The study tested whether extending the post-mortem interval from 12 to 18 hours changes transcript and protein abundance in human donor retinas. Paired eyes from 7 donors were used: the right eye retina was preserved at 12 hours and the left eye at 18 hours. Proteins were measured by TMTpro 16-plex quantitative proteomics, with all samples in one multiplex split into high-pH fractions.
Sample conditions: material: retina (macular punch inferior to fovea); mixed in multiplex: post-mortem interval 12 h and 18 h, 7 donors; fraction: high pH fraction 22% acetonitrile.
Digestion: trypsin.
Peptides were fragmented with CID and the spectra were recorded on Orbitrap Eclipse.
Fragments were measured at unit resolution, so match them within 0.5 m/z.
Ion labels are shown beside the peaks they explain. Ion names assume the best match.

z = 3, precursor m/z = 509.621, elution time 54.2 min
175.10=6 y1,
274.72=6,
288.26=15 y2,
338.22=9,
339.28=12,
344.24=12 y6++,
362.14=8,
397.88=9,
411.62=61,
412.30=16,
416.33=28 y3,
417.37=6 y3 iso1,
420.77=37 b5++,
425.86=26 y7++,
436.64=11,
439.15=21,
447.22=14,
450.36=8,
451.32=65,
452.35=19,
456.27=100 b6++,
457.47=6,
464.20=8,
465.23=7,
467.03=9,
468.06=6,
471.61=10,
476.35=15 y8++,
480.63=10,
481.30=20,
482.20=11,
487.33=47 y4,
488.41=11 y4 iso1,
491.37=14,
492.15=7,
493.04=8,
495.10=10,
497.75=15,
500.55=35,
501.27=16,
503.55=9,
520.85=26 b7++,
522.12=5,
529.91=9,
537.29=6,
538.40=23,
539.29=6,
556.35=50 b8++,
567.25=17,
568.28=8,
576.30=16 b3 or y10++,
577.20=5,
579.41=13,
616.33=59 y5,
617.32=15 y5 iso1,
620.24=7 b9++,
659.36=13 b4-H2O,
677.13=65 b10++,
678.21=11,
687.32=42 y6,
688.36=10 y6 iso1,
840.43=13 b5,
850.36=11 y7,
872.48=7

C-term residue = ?
R, arginine.

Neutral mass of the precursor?
In daltons, 1525.841, from (m/z − 1.00728) × 3.

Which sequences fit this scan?
[TMTpro]-ASLTYAEAQLR
Chance of being right: 99%

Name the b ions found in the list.
b5, b6, b7, b8, b9 and b10.

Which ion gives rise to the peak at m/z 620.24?
m/z 620.24: b9++, the first 9 residues (ASLTYAEAQ), charge 2+.

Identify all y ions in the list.
y1, y2, y3, y4, y5, y6, y7 and y8.